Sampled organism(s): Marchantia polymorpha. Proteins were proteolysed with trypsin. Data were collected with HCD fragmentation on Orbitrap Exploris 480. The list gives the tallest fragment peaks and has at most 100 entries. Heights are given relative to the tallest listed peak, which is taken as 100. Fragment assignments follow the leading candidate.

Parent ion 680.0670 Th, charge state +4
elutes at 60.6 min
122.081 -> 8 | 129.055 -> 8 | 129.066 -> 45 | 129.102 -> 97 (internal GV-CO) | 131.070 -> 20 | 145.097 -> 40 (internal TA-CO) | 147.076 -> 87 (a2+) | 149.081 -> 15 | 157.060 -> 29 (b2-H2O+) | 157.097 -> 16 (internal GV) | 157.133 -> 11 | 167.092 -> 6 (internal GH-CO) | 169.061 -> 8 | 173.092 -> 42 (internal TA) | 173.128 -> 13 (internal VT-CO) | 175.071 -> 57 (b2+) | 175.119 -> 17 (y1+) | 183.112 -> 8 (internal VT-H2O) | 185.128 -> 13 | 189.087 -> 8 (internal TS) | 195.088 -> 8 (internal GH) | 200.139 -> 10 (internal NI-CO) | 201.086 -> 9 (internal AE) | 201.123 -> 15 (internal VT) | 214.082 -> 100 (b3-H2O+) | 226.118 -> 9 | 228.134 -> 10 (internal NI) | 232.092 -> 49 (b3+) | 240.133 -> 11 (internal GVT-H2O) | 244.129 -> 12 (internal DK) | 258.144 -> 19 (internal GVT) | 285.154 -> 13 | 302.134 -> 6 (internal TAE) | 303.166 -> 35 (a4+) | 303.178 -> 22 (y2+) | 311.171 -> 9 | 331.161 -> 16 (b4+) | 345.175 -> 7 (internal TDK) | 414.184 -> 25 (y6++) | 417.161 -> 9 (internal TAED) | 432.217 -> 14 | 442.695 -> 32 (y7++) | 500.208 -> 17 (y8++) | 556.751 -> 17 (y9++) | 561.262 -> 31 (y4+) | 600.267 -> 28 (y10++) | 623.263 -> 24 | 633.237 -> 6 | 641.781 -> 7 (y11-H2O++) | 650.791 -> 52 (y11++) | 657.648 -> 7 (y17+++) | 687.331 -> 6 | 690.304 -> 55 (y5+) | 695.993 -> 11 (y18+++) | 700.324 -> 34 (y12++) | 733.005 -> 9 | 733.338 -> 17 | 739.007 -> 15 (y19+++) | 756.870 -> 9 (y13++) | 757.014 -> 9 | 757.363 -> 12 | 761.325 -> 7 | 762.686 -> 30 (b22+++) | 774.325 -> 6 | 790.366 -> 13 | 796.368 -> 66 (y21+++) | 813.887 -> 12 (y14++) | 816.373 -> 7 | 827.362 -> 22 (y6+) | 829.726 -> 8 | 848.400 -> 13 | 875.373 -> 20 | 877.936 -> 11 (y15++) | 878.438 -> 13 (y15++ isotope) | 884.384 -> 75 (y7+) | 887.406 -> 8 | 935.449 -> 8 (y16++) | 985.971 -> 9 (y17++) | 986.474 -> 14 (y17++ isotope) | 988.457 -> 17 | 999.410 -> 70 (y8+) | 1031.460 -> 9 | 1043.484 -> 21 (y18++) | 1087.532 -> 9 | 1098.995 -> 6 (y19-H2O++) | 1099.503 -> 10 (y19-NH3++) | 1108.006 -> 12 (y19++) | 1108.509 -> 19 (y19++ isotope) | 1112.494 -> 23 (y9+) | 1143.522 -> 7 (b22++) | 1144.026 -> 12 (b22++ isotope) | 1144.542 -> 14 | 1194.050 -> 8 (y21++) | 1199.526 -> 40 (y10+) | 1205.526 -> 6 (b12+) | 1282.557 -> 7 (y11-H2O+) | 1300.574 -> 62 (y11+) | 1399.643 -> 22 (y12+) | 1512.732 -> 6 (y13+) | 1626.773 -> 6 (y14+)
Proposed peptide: SSGVTAEDTDKNIVTSLDGHEEEQR - very strong
PTMs: none
Chemical formula: C109H177N33O48
Mass error: -1.3 ppm
Explained intensity: 81%
Bond coverage: 22 of 24
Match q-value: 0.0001
Taxon: Marchantia polymorpha
Order not fixed by the main ion series: T5-A6